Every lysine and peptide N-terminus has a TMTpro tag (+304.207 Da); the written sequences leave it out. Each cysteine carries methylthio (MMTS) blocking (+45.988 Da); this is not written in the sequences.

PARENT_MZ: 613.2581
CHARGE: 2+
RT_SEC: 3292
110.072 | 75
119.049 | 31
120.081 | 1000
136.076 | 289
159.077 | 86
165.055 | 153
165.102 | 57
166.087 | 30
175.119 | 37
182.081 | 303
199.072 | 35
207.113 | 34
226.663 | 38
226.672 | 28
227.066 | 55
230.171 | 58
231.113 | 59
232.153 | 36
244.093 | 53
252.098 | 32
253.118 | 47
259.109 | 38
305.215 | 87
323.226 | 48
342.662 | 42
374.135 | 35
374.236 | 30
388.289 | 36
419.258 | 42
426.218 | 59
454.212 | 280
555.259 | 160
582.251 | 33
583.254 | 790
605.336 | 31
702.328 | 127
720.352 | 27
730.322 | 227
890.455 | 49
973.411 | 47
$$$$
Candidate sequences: {"CEFQDAY": "95%"}
Modifications: only the fixed ones
Backbone bonds with an ion: 5 of 6
Protein: 60 kDa heat shock protein, mitochondrial (HSPD1, P10809)
Precursor neutral mass: 1224.502 Da
Peptide ends: one end was not made by the enzyme
Stretches of unproven order: Q4-D5
Fragment annotation:
m/z 120.081: immonium F
m/z 583.254: b2
m/z 182.081: y1
m/z 136.076: immonium Y
m/z 454.212: b1
m/z 730.322: b3
m/z 555.259: a2
m/z 702.328: a3
m/z 305.215: tag ion
m/z 426.218: a1
m/z 244.093: QD internal
m/z 253.118: y2
m/z 973.411: b5

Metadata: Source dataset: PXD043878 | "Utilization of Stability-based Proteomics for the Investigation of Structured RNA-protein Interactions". The material is from Homo sapiens. LNCaP nuclear lysates treated with RNA ligands; SPROX, TPP or triple helix pulldown; iFASP digestion, TMT 16-plex labelling, offline C18 cleanup; LC-MS/MS on Orbitrap Exploris 480. Conditions of this sample: strain: LNCaP; material: nuclear lysate. The peptides result from digestion with trypsin. Fragmentation by HCD; spectra measured on Orbitrap Exploris 480.